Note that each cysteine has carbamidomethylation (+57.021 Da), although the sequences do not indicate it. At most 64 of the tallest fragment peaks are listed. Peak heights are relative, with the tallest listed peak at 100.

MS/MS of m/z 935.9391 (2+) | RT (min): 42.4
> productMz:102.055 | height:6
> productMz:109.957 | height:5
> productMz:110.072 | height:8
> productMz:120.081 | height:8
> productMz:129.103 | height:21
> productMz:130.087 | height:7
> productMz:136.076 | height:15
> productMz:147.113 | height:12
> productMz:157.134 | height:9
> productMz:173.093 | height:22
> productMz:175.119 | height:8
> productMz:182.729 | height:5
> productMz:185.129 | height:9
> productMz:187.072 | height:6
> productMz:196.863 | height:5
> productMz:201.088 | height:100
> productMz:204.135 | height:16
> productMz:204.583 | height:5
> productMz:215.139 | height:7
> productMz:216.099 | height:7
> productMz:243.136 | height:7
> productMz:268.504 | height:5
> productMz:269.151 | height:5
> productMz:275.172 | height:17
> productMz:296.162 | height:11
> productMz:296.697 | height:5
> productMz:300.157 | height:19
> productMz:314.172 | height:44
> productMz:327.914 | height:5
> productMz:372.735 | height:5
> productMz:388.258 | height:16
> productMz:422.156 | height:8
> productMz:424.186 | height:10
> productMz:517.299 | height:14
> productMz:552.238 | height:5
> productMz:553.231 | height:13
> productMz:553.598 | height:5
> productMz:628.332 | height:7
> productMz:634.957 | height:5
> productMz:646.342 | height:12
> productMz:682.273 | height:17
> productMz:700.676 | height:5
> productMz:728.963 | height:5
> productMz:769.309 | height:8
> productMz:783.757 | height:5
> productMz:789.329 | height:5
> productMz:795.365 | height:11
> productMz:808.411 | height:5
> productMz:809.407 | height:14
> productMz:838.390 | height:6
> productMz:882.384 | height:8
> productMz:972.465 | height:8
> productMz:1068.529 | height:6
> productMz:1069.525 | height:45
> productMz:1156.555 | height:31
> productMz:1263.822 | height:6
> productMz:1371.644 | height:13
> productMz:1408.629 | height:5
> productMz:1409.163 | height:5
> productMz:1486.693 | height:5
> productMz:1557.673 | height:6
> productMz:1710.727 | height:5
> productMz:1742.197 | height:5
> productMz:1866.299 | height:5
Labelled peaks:
201.088: b2
1069.525: y9
314.172: b3
1156.555: y10
173.093: a2
129.103: y1-H2O
300.157: int(LAD)
275.172: y3
682.273: int(PYYQ(deam)E)
388.258: y4
204.135: y2
136.076: imm Y
517.299: y5
809.407: y7
1371.644: y12
553.231: int(PYYQ(deam))
147.113: y1
646.342: y6
296.162: b3-H2O
424.186: int(PYY)
157.134: int(LA-CO)
185.129: int(LA)
422.156: int(YQ(deam)E)
972.465: y8
882.384: b9-NH3
243.136: int(EL)
130.087: y1-NH3
215.139: int(EL-CO)
628.332: y6-H2O
216.099: int(SQ)
102.055: imm E
187.072: int(AD)
Proposed peptides:
1. AELADSQSPYYQ(deam)ELAGK	very strong
Error: +0.2 ppm; Organism: Homo sapiens; Measured neutral mass: 1869.864 Da

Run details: Sample organism: Homo sapiens. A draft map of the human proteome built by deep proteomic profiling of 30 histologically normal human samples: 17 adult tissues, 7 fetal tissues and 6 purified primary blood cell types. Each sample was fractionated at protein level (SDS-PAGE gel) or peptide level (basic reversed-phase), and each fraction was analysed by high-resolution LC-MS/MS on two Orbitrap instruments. The sample: clinical group: histologically normal; time: adult; material: retina; extract: SDS-PAGE gel protein fractionation; method: gel fractionation, LTQ Orbitrap Velos; fraction: 06. The proteins had been digested by trypsin. Fragmentation used: HCD.